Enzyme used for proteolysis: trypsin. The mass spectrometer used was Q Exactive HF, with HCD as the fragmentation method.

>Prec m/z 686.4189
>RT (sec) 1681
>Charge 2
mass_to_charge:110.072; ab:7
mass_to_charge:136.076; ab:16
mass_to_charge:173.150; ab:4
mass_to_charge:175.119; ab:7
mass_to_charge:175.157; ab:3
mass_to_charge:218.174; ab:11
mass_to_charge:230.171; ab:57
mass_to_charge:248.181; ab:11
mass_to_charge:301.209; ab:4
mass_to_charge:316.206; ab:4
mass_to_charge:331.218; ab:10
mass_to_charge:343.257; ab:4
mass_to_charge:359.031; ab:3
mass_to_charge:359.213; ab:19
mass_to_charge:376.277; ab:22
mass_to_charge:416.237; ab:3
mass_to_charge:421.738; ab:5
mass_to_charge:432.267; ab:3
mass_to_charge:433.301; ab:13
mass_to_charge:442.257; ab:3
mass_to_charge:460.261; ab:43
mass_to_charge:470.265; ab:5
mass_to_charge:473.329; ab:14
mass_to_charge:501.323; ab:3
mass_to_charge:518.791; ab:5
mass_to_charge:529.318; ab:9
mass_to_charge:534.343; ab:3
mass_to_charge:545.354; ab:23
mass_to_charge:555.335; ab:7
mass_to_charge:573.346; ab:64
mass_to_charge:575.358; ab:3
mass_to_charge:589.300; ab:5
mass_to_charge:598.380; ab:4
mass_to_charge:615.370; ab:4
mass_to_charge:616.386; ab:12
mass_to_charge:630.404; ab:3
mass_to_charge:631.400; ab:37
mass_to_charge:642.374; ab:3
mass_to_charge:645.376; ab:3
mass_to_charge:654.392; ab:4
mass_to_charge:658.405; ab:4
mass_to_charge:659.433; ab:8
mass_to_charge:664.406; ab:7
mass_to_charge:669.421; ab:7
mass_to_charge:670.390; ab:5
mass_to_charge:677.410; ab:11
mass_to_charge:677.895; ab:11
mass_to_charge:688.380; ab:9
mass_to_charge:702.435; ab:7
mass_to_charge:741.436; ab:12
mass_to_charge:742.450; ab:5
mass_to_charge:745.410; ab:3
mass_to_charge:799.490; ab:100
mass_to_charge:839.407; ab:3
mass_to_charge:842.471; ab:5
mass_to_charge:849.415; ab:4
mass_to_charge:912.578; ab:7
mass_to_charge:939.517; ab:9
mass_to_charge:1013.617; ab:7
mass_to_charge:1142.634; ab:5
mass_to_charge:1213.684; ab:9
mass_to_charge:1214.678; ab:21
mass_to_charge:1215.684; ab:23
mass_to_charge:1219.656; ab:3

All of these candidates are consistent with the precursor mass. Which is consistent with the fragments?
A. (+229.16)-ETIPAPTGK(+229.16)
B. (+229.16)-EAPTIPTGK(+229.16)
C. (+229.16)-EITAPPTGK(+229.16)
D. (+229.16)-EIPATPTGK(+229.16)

Final answer: A, (+229.16)-ETIPAPTGK(+229.16). Ion types: b and y; matched: 13 for A, 9 for B, 11 for C and 9 for D.

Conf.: confident
Marked peaks:
ion	m/z
whole tag	230.171
y4^2+	316.206
a1	331.218
b1	359.213
y1	376.277
a2	432.267
y2	433.301
b2-H2O	442.257
b2	460.261
y3	534.343
a3	545.354
b3-H2O	555.335
b3	573.346
y4	631.400
precursor-H2O^2+	677.410
y5	702.435
b5	741.436
y6	799.490
y7	912.578
y8	1013.617